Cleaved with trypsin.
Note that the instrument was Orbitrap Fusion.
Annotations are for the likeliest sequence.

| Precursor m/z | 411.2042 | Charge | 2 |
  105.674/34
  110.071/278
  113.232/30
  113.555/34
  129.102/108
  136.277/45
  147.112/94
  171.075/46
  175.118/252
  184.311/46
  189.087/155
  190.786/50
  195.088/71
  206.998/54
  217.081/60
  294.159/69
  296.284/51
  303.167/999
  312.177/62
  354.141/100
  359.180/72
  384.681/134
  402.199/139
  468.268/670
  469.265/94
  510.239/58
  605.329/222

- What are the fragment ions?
  y1 at 175.118; y2 at 312.177; y4 at 468.268; y5 at 605.329; y5^2 at 303.167; b2 at 217.081; b3 at 354.141; a2 at 189.087; parent-18^2 at 402.199; int HG at 195.088; H immonium at 110.071

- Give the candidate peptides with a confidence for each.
    SEHGVHR	95%

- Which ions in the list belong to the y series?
  y1, y2, y4 and y5.

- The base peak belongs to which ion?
  The peak at m/z 303.167 is the ion y5^2, which here means the last 5 residues (HGVHR), charge 2+.

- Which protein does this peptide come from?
  Peptide chain release factor 2 (prfB, A0AA41K5B9, Enterocloster citroniae), residues 194 to 200 (shared; other genes: 2).

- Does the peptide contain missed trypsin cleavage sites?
  No missed cleavages.